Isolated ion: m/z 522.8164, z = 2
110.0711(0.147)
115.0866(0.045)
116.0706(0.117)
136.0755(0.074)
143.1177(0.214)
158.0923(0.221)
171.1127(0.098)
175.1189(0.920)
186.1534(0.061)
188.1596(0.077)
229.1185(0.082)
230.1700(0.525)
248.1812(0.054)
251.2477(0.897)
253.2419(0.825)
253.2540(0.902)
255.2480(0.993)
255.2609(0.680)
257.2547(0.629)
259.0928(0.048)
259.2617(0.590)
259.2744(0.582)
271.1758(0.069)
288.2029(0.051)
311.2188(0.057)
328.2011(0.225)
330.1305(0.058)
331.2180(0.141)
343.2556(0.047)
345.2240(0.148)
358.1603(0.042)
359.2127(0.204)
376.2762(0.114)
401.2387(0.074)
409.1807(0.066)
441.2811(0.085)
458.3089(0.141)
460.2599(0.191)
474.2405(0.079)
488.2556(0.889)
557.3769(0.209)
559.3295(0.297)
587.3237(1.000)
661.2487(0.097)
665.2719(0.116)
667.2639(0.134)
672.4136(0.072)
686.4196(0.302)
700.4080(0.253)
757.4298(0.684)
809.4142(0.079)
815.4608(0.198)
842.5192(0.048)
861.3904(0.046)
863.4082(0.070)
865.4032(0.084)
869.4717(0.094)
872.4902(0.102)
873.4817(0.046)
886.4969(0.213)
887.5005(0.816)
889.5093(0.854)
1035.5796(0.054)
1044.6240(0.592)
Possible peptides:
- [TMT6plex]-EEVIGIR (very high)
Mods: a TMT 6/10/11-plex tag on the N-terminus | Molecular formula: C43[13C]4H82N11[15N]O14 | Precursor error: +0.4 ppm | Backbone bonds with an ion: 6 of 6 | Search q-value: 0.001 | Protein match: Microtubule-associated protein 1 light chain (MGAL_10B024549, A0A8B6EQU4) | Species: Mytilus galloprovincialis | Neutral mass: 1043.618 Da
Identified fragments:
  158.09 y_1-NH3
  175.12 y_1
  230.17 cleaved tag
  271.18 y_2-NH3
  288.20 y_2
  328.20 y_3-NH3
  331.22 a_1
  345.22 y_3
  359.21 b_1
  441.28 y_4-NH3
  458.31 y_4
  460.26 a_2
  488.26 b_2
  557.38 y_5
  559.33 a_3
  587.32 b_3
  672.41 a_4
  686.42 y_6
  700.41 b_4
  757.43 b_5
  1044.62 parent

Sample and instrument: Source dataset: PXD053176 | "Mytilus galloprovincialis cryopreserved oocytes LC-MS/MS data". The origin of the sample is Mytilus galloprovincialis. Sample conditions: material: oocytes; multiplexed conditions: seawater control, DMSO 1.5 M, ethylene glycol 1.5 M, each cryoprotectant with flash freezing or monitored slow freezing; fraction: 2. Enzymatic digestion was performed using trypsin. Data were collected on LTQ Orbitrap Elite.